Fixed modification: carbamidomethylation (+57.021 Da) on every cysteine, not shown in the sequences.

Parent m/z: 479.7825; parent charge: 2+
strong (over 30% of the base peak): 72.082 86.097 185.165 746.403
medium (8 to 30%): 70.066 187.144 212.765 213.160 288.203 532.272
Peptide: VITLDELR
Match probability: 90%
Theoretical neutral mass: 957.5495 Da; Matched intensity: 89%; Bonds covered: 3 of 7; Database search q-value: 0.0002; Precursor neutral mass: 957.550 Da; Residues the ladder does not order: V1-I2, T3-L4, D5-E6, L7-R8
Fragment ions: a2 = 185.165; imm. L/I = 86.097; y6 = 746.403; imm. V = 72.082; y2 = 288.203; b2 = 213.160; y4 = 532.272

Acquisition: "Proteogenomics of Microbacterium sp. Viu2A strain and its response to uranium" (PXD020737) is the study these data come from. The sample analysed here came from Microbacterium sp. Sample details: strain: Viu2A. Digestion protease: trypsin. Acquisition instrument: Q Exactive HF.